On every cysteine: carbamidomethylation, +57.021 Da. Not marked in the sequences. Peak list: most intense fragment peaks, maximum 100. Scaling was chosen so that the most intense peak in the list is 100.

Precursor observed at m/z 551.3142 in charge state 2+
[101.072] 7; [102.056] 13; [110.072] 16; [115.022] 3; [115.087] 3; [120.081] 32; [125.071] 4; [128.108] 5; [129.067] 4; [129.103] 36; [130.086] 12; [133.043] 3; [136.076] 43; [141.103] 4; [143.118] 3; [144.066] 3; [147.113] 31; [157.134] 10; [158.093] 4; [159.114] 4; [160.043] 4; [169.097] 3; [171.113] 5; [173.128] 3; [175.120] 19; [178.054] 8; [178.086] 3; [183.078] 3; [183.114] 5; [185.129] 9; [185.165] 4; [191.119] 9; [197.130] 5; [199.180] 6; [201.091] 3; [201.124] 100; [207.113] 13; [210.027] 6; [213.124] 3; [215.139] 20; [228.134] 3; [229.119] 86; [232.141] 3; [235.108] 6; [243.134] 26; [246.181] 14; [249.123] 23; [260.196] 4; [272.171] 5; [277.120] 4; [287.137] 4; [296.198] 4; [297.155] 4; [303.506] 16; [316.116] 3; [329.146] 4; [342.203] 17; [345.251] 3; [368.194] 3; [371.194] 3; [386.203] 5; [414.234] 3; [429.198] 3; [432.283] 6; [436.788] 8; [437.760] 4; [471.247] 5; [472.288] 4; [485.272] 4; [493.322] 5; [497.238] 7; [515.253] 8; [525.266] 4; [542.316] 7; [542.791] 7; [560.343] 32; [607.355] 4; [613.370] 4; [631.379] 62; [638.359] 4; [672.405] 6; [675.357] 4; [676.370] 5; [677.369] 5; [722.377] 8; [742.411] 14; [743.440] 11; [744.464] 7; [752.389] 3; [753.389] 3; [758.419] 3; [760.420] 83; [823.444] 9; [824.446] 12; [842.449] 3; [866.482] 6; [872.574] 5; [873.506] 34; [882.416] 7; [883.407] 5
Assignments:
y1 +K	147.113
y2 +V	246.181
y3 +V	345.251
y4 +S	432.283
y6 +GA	560.343
y7 +A	631.379
y8 +E	760.420
y9 +I	873.506
b2 +DL	229.119
b3 +I	342.203
b4 +E	471.247
y1-18	129.103
y1-17	130.086
y7-18	613.370
y8-18	742.411
a2	201.124
int. AG-28	101.072
int. AG	129.067
int. IE-28	215.139
int. IE	243.134
int. AGAS	287.137
int. EAGA	329.146
int. IEAG	371.194
imm(E)	102.056
Proposed peptide: DLIEAGASVVK
ID confidence: high, 99%
Modified residues: none; Formula: C48H84N12O17; Monoisotopic mass: 1100.6077 Da; Precursor mass error: +5.5 ppm; Intensity explained: 55%; Neutral mass: 1100.614 Da; Order not shown by the fragments: D1-L2, G6-A7

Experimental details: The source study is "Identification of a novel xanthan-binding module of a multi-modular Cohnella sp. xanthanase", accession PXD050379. The sample derives from Cohnella sp. The sample: strain: 56 VKM B-36720; genome: JAZDQE000000000; material: culture supernatant (secretome); extract: in-gel tryptic digest. Digestion: trypsin. Instrument: Q Exactive HF; fragmentation: HCD.